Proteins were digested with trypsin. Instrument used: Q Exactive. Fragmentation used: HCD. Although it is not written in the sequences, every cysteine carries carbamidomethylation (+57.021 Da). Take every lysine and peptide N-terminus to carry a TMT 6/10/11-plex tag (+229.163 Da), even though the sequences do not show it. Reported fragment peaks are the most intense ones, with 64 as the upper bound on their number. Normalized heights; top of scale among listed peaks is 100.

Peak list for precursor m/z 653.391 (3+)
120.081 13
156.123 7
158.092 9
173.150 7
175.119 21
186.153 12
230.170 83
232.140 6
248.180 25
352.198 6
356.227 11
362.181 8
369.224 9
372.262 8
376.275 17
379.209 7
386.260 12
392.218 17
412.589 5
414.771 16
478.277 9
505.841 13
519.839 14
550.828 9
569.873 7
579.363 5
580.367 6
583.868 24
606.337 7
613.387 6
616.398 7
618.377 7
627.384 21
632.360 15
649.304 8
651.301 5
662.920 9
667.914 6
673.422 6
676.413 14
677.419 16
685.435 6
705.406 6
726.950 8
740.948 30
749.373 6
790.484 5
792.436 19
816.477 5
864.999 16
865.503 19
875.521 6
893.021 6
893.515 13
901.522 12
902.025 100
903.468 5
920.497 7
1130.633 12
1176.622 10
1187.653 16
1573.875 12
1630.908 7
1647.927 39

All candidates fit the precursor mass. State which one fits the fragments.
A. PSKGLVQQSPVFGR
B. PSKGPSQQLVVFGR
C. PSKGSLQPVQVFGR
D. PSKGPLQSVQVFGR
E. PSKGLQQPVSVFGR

It's D: PSKGPLQSVQVFGR.

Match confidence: 99%
Peak assignments: 120.081 [Imm-F], 158.092 [y1-NH3], 175.119 [y1], 230.170 [whole tag], 232.140 [y2], 362.181 [y3-NH3], 379.209 [y3], 386.260 [b3++], 414.771 [b4++], 478.277 [y4], 519.839 [b6++], 583.868 [b7++], 606.337 [y5], 618.377 [b8-H2O++], 627.384 [b8++], 667.914 [b9-H2O++], 705.406 [y6], 740.948 [b10++], 790.484 [b11++], 792.436 [y7], 816.477 [y13++], 903.468 [y8-NH3], 920.497 [y8], 1130.633 [y10], 1187.653 [y11]